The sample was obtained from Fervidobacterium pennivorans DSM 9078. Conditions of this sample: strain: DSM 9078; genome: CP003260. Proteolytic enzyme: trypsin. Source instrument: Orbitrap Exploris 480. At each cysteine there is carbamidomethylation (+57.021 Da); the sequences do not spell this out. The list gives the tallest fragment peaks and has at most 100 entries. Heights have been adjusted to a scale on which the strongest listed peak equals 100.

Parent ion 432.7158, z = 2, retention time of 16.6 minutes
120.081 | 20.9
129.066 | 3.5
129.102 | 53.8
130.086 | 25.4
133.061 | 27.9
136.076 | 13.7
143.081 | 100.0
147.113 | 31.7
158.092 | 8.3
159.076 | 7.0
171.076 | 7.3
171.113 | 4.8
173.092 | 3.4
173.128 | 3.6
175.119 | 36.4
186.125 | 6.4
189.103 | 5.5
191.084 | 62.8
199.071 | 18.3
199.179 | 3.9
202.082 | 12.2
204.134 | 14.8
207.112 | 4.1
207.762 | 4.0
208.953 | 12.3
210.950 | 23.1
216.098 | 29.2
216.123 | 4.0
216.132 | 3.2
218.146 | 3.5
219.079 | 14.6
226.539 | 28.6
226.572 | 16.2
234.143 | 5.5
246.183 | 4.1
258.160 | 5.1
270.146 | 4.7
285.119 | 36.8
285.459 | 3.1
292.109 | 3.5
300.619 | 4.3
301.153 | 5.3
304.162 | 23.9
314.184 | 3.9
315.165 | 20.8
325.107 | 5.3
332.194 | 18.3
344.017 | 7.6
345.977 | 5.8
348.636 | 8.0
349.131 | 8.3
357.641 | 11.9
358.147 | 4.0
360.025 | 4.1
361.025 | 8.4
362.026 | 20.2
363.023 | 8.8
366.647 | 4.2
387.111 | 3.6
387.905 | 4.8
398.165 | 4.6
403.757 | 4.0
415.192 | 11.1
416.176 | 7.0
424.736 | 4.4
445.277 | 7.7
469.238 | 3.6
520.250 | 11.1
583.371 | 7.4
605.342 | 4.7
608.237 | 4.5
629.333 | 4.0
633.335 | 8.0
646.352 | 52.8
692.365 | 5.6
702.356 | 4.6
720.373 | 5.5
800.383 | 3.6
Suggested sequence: SMSNLQGK
Probability: 98%
Could also be: -
Modifications: none | Calculated monoisotopic mass: 863.4171 Da | Bonds covered: 5 of 7 | Protein match: Tetratricopeptide repeat protein (Ferpe_1284, H9UCX1) | Protein positions: 212-219
Fragment ions: y1 (147.113), y2 (204.134), y3 (332.194), y4 (445.277), y6 (646.352), b2 (219.079), y1-18 (129.102), y1-17 (130.086), y2-18 (186.125), y3-18 (314.184), y3-17 (315.165), a2 (191.084)